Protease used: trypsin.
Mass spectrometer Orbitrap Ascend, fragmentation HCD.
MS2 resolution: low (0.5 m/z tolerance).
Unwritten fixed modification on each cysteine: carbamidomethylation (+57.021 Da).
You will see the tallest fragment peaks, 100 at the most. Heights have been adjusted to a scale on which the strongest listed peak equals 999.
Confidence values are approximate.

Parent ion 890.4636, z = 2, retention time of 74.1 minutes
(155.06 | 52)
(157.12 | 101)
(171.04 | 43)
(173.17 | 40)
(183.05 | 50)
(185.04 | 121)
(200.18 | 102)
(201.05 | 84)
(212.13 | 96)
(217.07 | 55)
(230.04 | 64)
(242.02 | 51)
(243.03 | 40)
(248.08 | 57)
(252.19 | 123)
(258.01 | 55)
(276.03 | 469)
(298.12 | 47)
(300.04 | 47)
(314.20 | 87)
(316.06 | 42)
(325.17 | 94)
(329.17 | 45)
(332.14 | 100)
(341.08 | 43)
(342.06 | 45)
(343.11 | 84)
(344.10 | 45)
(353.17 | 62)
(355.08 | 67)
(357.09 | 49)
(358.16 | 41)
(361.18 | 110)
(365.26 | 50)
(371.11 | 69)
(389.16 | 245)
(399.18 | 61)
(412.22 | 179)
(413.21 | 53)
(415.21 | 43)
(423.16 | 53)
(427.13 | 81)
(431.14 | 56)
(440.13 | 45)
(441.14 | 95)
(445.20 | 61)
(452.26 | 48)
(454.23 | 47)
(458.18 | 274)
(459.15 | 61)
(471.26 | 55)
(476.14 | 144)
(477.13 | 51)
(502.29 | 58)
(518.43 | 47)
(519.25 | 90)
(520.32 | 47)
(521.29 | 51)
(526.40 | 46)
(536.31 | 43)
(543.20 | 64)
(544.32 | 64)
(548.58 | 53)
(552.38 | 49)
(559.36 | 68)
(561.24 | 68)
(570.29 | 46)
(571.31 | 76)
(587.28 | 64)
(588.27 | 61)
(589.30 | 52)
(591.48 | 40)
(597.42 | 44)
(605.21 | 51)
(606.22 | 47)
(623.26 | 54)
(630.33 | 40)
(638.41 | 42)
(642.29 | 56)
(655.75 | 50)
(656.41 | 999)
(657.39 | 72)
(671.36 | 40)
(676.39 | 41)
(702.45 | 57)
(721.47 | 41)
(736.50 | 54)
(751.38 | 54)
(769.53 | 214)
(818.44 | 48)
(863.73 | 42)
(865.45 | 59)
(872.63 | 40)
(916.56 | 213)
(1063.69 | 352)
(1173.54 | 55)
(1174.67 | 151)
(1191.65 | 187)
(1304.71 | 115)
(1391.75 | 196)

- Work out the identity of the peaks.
  y6 656.41 | b2 276.03 | y9 1063.69 | b4-H2O 458.18 | b3 389.16 | y7 769.53 | y8 916.56 | y12 1391.75 | y10 1191.65 | y4 412.22 | y10-NH3 1174.67 | b4 476.14 | y11 1304.71 | a3 361.18 | y2 212.13 | y3 325.17 | b5-H2O 571.31 | y6 13C 657.39 | b3-H2O 371.11 | y5 559.36 | a5 561.24 | b4-H2O 13C 459.15 | a2 248.08 | b2-H2O 258.01 | y10-H2O 1173.54 | y7-H2O 751.38 | y4 13C 413.21 | b5 589.30 | y1 155.06 | b4 13C 477.13 | y6-H2O 638.41

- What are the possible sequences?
  CDISLQFFLPFSLGK[Label:13C(6)15N(2)] (99%)

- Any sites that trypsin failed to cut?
  Zero missed sites.

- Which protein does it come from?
  X-ray repair cross-complementing protein 5 (XRCC5, P13010), residues 157 to 171.

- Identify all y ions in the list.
  y1, y2, y3, y4, y5, y6, y7, y8, y9, y10, y11 and y12.

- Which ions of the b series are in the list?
  b2, b3, b4 and b5.